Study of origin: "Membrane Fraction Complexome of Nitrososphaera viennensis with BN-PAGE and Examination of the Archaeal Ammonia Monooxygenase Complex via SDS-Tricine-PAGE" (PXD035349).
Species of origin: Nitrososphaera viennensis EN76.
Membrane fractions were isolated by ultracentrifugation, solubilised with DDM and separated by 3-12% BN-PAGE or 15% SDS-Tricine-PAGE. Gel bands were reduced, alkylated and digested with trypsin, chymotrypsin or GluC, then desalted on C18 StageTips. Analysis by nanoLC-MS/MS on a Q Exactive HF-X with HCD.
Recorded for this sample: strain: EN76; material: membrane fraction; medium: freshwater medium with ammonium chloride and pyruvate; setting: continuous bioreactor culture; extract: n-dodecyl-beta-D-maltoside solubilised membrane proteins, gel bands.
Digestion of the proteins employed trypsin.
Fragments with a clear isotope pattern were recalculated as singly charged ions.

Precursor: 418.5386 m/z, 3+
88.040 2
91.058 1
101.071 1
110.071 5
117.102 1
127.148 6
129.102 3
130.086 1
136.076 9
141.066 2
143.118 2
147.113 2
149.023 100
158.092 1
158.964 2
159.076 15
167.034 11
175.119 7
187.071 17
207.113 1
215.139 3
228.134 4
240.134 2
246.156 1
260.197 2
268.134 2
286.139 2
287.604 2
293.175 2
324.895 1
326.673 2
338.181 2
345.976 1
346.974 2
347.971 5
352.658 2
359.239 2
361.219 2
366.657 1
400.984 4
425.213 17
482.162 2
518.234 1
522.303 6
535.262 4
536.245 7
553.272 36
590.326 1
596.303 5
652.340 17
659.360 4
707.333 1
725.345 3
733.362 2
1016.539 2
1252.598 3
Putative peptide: GGDHDIHYIAR (0.90)
Modifications: none
Elemental formula: C54H80N18O17
Calculated monoisotopic mass: 1252.5949 Da
Precursor error: -0.7 ppm
Intensity explained: 12%
Cleavages seen: 6 of 10
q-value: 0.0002
Protein: Adenosylcobinamide-GDP ribazoletransferase (cobS, A0A060HNF1)
Location: 22-32
Taxon: Nitrososphaera viennensis
Precursor neutral mass: 1252.594 Da
Residues whose order the peaks leave open: G1-D5
Peak labels: 88.040 is imm. D, 110.071 is imm. H, 136.076 is imm. Y, 158.092 is y1-NH3, 175.119 is y1, 246.156 is y2, 359.239 is y3, 366.657 is b7(2+), 482.162 is b5, 522.303 is y4, 659.360 is y5